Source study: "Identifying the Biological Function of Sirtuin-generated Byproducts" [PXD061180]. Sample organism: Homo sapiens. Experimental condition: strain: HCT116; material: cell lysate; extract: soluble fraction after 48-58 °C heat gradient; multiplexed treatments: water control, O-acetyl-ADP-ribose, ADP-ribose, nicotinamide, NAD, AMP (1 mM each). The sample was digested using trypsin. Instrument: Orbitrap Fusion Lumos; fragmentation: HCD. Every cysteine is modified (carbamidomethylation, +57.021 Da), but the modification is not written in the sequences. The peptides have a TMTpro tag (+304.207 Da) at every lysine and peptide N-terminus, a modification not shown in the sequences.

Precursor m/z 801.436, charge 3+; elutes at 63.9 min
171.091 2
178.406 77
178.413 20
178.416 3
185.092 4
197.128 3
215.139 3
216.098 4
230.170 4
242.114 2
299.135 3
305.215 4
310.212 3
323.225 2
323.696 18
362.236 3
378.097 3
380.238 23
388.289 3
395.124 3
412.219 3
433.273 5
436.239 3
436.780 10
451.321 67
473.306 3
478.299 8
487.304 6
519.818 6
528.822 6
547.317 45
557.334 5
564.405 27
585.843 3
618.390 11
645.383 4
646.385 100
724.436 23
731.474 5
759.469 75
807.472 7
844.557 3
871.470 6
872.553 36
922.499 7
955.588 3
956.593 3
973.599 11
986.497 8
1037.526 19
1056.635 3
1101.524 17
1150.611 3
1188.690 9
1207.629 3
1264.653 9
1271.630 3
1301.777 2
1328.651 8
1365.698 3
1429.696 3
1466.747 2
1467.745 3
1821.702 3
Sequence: GANVILTTGGIDDM[Oxidation]CLK (confident)
Chemical formula: C90[13C]14H178N22[15N]4O33S2
Monoisotopic mass: 2401.2842 Da
Cleavages seen: 16 of 16
Protein: T-complex protein 1 subunit alpha (TCP1, P17987)
Position in protein: 282-298
Species: Homo sapiens
Observed mass: 2401.286 Da
Termini: one end was not made by the enzyme
Order not fixed by the main ion series: none
Annotation: 451.321 [y1] | 564.405 [y2] | 724.436 [y3] | 871.470 [y4] | 436.239 [y4^2] | 986.497 [y5] | 1101.524 [y6] | 1271.630 [y8] | 1328.651 [y9] | 1429.696 [y10] | 362.236 [b1] | 433.273 [b2] | 547.317 [b3] | 646.385 [b4] | 759.469 [b5] | 872.553 [b6] | 973.599 [b7] | 1188.690 [b10] | 1301.777 [b11] | 807.472 [y4-CH4SO] | 922.499 [y5-CH4SO] | 1037.526 [y6-CH4SO] | 1150.611 [y7-CH4SO] | 1207.629 [y8-CH4SO] | 1264.653 [y9-CH4SO] | 1365.698 [y10-CH4SO] | 1466.747 [y11-CH4SO] | 955.588 [b7-H2O] | 1056.635 [b8-H2O] | 618.390 [a4] | 731.474 [a5] | 844.557 [a6] | 197.128 [internal-LT-H2O] | 215.139 [internal-LT] | 216.098 [internal-TGG] | 378.097 [internal-DDM[Oxidation]] | 305.215 [tag ion] | 956.593 [b7-H2O isotope] | 1467.745 [y11-CH4SO isotope]